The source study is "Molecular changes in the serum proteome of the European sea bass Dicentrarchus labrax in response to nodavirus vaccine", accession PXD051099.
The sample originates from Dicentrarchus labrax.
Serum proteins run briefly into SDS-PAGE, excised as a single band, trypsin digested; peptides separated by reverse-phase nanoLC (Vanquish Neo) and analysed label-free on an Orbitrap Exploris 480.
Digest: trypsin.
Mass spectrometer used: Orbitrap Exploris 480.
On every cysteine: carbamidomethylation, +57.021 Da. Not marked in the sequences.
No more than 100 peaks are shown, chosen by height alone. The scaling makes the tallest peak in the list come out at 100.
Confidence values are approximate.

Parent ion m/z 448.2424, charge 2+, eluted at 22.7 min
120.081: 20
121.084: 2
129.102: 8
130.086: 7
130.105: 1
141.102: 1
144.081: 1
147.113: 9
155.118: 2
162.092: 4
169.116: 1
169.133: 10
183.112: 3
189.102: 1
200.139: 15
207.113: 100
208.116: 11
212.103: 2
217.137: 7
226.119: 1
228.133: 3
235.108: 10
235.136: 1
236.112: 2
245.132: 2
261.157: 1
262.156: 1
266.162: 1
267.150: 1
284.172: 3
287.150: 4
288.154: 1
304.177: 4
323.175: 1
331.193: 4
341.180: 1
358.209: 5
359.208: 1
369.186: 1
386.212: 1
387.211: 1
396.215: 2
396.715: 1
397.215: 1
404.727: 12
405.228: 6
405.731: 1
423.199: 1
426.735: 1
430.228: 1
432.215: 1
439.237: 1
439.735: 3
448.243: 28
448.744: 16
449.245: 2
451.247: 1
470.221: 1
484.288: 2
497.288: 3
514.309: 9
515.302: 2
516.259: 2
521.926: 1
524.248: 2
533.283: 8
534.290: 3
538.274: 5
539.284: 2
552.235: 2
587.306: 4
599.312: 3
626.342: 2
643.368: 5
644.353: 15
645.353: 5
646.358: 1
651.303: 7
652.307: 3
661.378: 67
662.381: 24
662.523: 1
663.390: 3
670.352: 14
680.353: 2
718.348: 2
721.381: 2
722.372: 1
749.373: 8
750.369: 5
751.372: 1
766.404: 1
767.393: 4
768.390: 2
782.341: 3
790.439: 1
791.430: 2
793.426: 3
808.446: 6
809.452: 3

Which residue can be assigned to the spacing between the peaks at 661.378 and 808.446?
The spacing of 147.068 matches phenylalanine (F), whose residue mass is 147.068.

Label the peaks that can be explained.
F immonium (120.081) | F immonium isotope (121.084) | y1-H2O (129.102) | y1-NH3 (130.086) | y1-H2O isotope (130.105) | y1 (147.113) | a2 (207.113) | a2 isotope (208.116) | int PN (212.103) | b2 (235.108) | b2 isotope (236.112) | y2 (261.157) | int FR (304.177) | y5²⁺ (331.193) | y3-NH3 (341.180) | y3 (358.209) | y3 isotope (359.208) | y6-NH3²⁺ (396.215) | y6-NH3²⁺ isotope (396.715) | y6-NH3²⁺ 2nd isotope (397.215) | y6²⁺ (404.727) | y6²⁺ isotope (405.228) | y6²⁺ 2nd isotope (405.731) | precursor-H2O²⁺ (439.237) | precursor²⁺ (448.243) | precursor²⁺ isotope (448.744) | precursor²⁺ 2nd isotope (449.245) | int FFR (451.247) | y4-NH3 (497.288) | y4 (514.309) | b4 (538.274) | y5-NH3 (644.353) | y5-NH3 isotope (645.353) | y5-NH3 2nd isotope (646.358) | y5 (661.378) | y5 isotope (662.381) | y5 2nd isotope (663.390) | a6 (721.381) | b6 (749.373) | y6 (808.446) | y6 isotope (809.452)

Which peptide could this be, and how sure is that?
SFFRPNK, probability 99%